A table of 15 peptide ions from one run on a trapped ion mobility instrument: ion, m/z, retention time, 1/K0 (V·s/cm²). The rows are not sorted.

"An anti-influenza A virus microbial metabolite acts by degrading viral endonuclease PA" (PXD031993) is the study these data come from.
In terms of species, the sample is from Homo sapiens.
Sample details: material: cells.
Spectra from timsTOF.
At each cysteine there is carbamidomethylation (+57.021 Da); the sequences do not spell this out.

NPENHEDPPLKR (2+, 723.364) RT 7.2 min; 1/K0 = 1.003
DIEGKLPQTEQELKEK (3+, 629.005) RT 26.1 min; 1/K0 = 0.914
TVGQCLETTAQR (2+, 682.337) RT 17.6 min; 1/K0 = 0.982
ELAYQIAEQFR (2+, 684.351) RT 57.1 min; 1/K0 = 0.967
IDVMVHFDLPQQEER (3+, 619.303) RT 58.7 min; 1/K0 = 0.837
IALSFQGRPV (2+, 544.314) RT 47.6 min; 1/K0 = 0.873
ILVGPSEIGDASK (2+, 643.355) RT 38.4 min; 1/K0 = 0.966
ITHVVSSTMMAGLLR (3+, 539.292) RT 53.6 min; 1/K0 = 0.837
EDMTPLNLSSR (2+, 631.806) RT 39.2 min; 1/K0 = 0.943
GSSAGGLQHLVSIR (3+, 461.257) RT 36.7 min; 1/K0 = 0.792
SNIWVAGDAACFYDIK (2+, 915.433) RT 69.3 min; 1/K0 = 1.166
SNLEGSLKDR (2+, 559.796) RT 10.7 min; 1/K0 = 0.913
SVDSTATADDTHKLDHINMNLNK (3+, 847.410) RT 29.2 min; 1/K0 = 1.062
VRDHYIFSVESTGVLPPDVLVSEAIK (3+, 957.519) RT 76.9 min; 1/K0 = 1.075
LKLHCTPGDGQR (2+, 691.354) RT 7.7 min; 1/K0 = 0.987